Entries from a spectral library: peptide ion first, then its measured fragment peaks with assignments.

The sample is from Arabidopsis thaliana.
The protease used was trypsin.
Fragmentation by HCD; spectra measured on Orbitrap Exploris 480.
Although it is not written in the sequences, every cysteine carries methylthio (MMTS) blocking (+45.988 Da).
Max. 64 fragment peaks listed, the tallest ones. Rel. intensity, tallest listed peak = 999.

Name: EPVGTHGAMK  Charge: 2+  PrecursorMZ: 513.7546
| 129.103 | 567 | (y1-H2O+),
| 130.087 | 487 | (y1-NH3+),
| 131.082 | 76 | (internal-GT-CO),
| 136.076 | 132 |,
| 136.212 | 62 |,
| 147.113 | 720 | (y1+),
| 157.099 | 56 | (internal-VG),
| 159.078 | 98 | (internal-GT),
| 169.134 | 114 |,
| 175.120 | 320 |,
| 181.098 | 521 |,
| 184.567 | 73 |,
| 195.089 | 73 | (internal-HG),
| 199.108 | 108 | (a2+),
| 209.092 | 550 | (b2-H2O+),
| 227.287 | 295 |,
| 227.303 | 428 |,
| 235.861 | 65 |,
| 240.135 | 107 |,
| 278.154 | 216 | (y2+),
| 280.166 | 145 |,
| 296.136 | 78 | (internal-GTH),
| 349.190 | 101 | (y3+),
| 351.174 | 253 | (y7++),
| 399.211 | 321 |,
| 400.708 | 162 | (y8++),
| 406.213 | 418 | (y4+),
| 424.195 | 178 |,
| 448.218 | 105 |,
| 449.234 | 184 | (y9++),
| 486.741 | 100 |,
| 497.212 | 124 |,
| 504.752 | 642 | (precursor-H2O++),
| 543.272 | 444 | (y5+),
| 555.236 | 101 |,
| 575.295 | 132 |,
| 603.287 | 107 | (b6-H2O+),
| 644.319 | 146 | (y6+),
| 660.309 | 222 | (b7-H2O+),
| 701.342 | 999 | (y7+),
| 731.348 | 716 | (b8-H2O+),
| 800.412 | 483 | (y8+),
| 862.389 | 207 | (b9-H2O+)
Match confidence: 99%

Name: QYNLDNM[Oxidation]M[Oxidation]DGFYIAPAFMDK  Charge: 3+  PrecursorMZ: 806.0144
| 120.081 | 706 | (immonium F),
| 125.539 | 81 |,
| 136.076 | 910 | (immonium Y),
| 136.919 | 77 |,
| 227.296 | 869 |,
| 227.308 | 84 |,
| 241.906 | 76 |,
| 247.109 | 157 |,
| 249.161 | 173 |,
| 251.347 | 83 |,
| 262.140 | 184 | (y2+),
| 264.135 | 119 | (a2+),
| 292.130 | 120 | (b2+),
| 316.166 | 202 | (internal-PAF),
| 354.675 | 160 | (y6++),
| 380.435 | 87 |,
| 389.148 | 214 | (b3-NH3+),
| 392.991 | 76 |,
| 393.182 | 189 | (y3+),
| 448.185 | 122 |,
| 494.117 | 88 |,
| 519.259 | 82 | (b4+),
| 540.250 | 269 | (y4+),
| 562.237 | 157 | (internal-PAFMD),
| 611.285 | 142 | (y5+),
| 617.260 | 138 | (b5-NH3+),
| 649.753 | 81 |,
| 678.889 | 80 |,
| 708.341 | 999 | (y6+),
| 754.033 | 79 |,
| 779.379 | 709 | (y7+),
| 878.346 | 178 | (b7-NH3+),
| 892.464 | 444 | (y8+),
| 895.372 | 118 | (b7+),
| 1055.526 | 298 | (y9+),
| 1875.093 | 93 |,
| 2475.262 | 87 |
Match confidence: 99%

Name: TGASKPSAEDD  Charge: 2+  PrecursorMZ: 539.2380
| 129.103 | 336 |,
| 131.082 | 415 | (a2+),
| 134.045 | 531 | (y1+),
| 141.066 | 42 | (b2-H2O+),
| 142.123 | 72 |,
| 159.077 | 999 | (b2+),
| 175.120 | 40 |,
| 185.056 | 37 |,
| 185.092 | 79 | (internal-PS),
| 187.145 | 156 |,
| 189.051 | 56 |,
| 198.125 | 47 | (internal-SK-H2O),
| 201.088 | 49 | (internal-AE),
| 212.104 | 42 | (b3-H2O+),
| 213.052 | 53 |,
| 214.035 | 86 |,
| 215.139 | 85 |,
| 216.135 | 201 | (internal-SK),
| 227.067 | 62 | (internal-ED-H2O),
| 227.300 | 107 |,
| 230.114 | 181 | (b3+),
| 231.062 | 180 | (y2-H2O+),
| 245.077 | 40 | (internal-ED),
| 246.157 | 47 |,
| 249.072 | 594 | (y2+),
| 256.130 | 75 | (internal-PSA),
| 299.136 | 85 | (b4-H2O+),
| 316.115 | 40 | (internal-AED),
| 317.146 | 108 | (b4+),
| 375.200 | 41 |,
| 385.172 | 178 | (internal-PSAE),
| 427.231 | 39 | (b5-H2O+),
| 445.243 | 66 | (b5+),
| 453.246 | 38 |,
| 463.714 | 36 | (b10-H2O++),
| 500.200 | 198 | (internal-PSAED),
| 513.268 | 47 |,
| 600.298 | 54 |,
| 615.227 | 130 | (y6-H2O+),
| 628.296 | 46 |,
| 629.326 | 35 | (b7+),
| 633.238 | 500 | (y6+),
| 643.342 | 35 |,
| 671.338 | 50 |,
| 682.356 | 67 | (b8-H2O+),
| 700.364 | 182 | (b8+),
| 715.325 | 146 |,
| 718.315 | 54 |,
| 728.361 | 64 |,
| 761.333 | 161 | (y7+),
| 786.364 | 103 |,
| 805.343 | 56 |,
| 811.397 | 45 | (b9-H2O+),
| 829.409 | 176 | (b9+),
| 830.352 | 55 | (y8-H2O+),
| 843.387 | 133 |,
| 848.366 | 257 | (y8+),
| 862.367 | 367 |,
| 901.394 | 50 | (y9-H2O+),
| 919.401 | 222 | (y9+),
| 944.435 | 58 | (b10+),
| 958.416 | 46 | (y10-H2O+),
| 963.415 | 203 |,
| 976.424 | 210 | (y10+)
Match confidence: 99%